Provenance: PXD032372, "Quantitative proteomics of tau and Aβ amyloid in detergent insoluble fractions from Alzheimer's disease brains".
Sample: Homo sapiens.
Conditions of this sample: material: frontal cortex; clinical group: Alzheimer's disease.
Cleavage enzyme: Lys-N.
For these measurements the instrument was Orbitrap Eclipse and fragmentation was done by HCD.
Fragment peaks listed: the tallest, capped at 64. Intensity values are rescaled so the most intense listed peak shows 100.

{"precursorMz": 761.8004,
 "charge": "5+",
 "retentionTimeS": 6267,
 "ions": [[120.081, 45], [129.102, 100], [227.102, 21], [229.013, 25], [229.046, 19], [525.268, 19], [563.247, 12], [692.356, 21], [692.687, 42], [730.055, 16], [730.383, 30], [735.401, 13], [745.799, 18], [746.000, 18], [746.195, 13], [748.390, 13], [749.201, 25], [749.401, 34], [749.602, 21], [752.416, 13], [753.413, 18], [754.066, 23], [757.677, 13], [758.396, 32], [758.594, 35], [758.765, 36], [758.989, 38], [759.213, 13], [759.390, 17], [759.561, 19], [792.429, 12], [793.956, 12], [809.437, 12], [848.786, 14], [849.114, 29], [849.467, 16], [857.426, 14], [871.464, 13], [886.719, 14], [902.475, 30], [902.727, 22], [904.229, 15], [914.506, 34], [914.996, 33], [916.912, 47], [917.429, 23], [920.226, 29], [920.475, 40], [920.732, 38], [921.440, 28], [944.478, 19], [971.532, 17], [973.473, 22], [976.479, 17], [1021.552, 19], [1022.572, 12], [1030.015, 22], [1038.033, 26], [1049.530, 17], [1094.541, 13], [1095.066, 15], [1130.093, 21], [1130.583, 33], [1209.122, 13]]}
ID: KAGADEERAETARLTSFIGAIAIGDLVKSTLGPKGM[+15.9949]D [uncertain]
Ion assignments: 120.081 b3-H2O++ | 692.687 b20+++ 13C | 758.594 precursor-NH3^5 13C | 1130.583 y11-H2O | 758.396 precursor-NH3^5 | 730.383 b21+++ 13C | 849.114 b25+++ 13C | 921.440 y9 | 1038.033 b20++ | 1130.093 b22++ | 692.356 b20+++ | 525.268 y10++ | 1049.530 y10 | 730.055 b21+++ | 1095.066 y22-NH3++ | 857.426 b8 | 848.786 b25+++ | 563.247 y5 | 809.437 y16++